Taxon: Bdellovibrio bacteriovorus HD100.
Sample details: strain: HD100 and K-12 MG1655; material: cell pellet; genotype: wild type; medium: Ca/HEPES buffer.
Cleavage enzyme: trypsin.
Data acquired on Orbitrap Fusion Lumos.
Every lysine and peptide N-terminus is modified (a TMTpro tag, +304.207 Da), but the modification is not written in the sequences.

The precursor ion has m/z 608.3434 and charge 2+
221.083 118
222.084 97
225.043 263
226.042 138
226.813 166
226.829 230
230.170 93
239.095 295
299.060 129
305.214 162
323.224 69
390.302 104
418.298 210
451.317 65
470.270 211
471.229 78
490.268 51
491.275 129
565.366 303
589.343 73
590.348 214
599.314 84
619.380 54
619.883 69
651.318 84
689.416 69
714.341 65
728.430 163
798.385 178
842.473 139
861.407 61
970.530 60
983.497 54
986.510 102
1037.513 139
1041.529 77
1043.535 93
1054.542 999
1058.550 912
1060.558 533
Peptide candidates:
1. IFYNQAR (99%)
Molecular formula: C50[13C]7H87N13[15N]2O14
Calculated mass: 1214.6732 Da
Error: -0.8 ppm
Backbone bonds with an ion: 5 of 6
Source protein: 3-methylcrotonoyl-CoA carboxylase beta subunit (mccB, Q6MHG5)
Residues: 166-172
Species: Bdellovibrio bacteriovorus
Observed mass: 1214.672 Da
Peak identities: y5 = 651.318; y6 = 798.385; b1 = 418.298; b2 = 565.366; b3 = 728.430; b4 = 842.473; b5 = 970.530; y4-NH3 = 471.229; a1 = 390.302; cleaved tag = 305.214
Looks chimeric with: GEVVSSTFDEPPTR (3+, m/z 608.98): y4 = 470.270; b2 = 491.275; b3 = 590.348; y5 = 599.314; b4 = 689.416; y6 = 714.341; y7 = 861.407